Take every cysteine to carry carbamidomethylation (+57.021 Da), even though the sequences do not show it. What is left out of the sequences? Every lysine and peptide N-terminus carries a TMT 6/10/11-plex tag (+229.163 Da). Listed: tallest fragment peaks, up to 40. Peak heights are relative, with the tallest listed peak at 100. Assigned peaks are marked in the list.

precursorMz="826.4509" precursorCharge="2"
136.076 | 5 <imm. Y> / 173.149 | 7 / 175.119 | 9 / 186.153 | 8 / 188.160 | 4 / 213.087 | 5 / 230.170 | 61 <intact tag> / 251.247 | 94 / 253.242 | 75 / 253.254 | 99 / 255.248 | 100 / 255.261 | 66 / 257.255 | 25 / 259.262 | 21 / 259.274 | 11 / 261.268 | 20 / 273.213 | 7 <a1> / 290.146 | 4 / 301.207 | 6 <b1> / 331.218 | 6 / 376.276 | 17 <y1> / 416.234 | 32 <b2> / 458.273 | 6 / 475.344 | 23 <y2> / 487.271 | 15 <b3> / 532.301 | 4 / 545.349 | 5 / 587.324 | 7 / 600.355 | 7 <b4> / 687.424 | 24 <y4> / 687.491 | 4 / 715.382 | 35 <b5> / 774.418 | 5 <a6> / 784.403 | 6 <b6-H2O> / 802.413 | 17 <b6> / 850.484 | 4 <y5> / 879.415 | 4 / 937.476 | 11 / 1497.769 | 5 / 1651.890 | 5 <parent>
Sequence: ADALDSYPDVK, probability 99%
Modifications: only the fixed ones
Molecular formula: C68[13C]8H120N14[15N]2O24
Monoisotopic mass: 1650.8870 Da
Error: +0.1 ppm
Backbone bonds with an ion: 9 of 10
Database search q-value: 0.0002
Neutral mass: 1650.887 Da

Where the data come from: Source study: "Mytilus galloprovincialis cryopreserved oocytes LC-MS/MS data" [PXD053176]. The origin of the sample is Mytilus galloprovincialis. Sample details: material: oocytes; multiplexed conditions: seawater control, DMSO 1.5 M, ethylene glycol 1.5 M, each cryoprotectant with flash freezing or monitored slow freezing; fraction: 3. The digesting enzyme was trypsin. Instrument: LTQ Orbitrap Elite.